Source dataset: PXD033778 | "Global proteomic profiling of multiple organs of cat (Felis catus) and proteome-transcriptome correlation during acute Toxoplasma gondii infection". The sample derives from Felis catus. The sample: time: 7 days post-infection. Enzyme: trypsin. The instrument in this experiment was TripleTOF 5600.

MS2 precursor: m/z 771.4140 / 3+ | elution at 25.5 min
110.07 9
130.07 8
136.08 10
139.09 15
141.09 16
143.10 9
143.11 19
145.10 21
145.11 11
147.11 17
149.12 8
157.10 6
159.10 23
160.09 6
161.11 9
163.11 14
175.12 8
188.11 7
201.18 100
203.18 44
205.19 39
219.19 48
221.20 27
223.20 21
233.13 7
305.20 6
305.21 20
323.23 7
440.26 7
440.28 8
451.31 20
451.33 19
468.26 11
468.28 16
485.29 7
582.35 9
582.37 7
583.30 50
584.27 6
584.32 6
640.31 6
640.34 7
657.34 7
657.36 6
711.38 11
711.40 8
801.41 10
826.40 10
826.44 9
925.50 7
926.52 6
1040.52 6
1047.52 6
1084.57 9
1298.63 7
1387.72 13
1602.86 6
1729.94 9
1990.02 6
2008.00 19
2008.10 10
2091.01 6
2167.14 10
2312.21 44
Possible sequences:
1) (itraq8)-YDGK(itraq8)WEVDEMK(itraq8) (prob. 95%)
Elemental formula: C83[13C]21H162N23[15N]3O30S; Precursor error: -3.7 ppm; Bonds covered: 8 of 10; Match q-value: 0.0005; Source protein: Calnexin (CANX, A0ABI7ZKC6); Protein positions: 101-111; Species: Felis catus; Precursor neutral mass: 2311.220 Da
Matched peaks:
110.07 9 unassigned
130.07 8 unassigned
136.08 10 immonium Y
139.09 15 unassigned
141.09 16 unassigned
143.10 9 unassigned
143.11 19 unassigned
145.10 21 unassigned
145.11 11 unassigned
147.11 17 unassigned
149.12 8 unassigned
157.10 6 unassigned
159.10 23 unassigned
160.09 6 unassigned
161.11 9 unassigned
163.11 14 unassigned
175.12 8 unassigned
188.11 7 unassigned
201.18 100 unassigned
203.18 44 unassigned
205.19 39 unassigned
219.19 48 unassigned
221.20 27 unassigned
223.20 21 unassigned
233.13 7 unassigned
305.20 6 unassigned
305.21 20 tag ion
323.23 7 unassigned
440.26 7 unassigned
440.28 8 a1
451.31 20 y1
451.33 19 unassigned
468.26 11 unassigned
468.28 16 b1
485.29 7 unassigned
582.35 9 y2
582.37 7 unassigned
583.30 50 b2
584.27 6 unassigned
584.32 6 unassigned
640.31 6 unassigned
640.34 7 b3
657.34 7 unassigned
657.36 6 unassigned
711.38 11 unassigned
711.40 8 y3
801.41 10 b8^2
826.40 10 unassigned
826.44 9 y4
925.50 7 y5
926.52 6 unassigned
1040.52 6 unassigned
1047.52 6 unassigned
1084.57 9 unassigned
1298.63 7 unassigned
1387.72 13 b6
1602.86 6 unassigned
1729.94 9 y9
1990.02 6 unassigned
2008.00 19 unassigned
2008.10 10 unassigned
2091.01 6 unassigned
2167.14 10 unassigned
2312.21 44 unassigned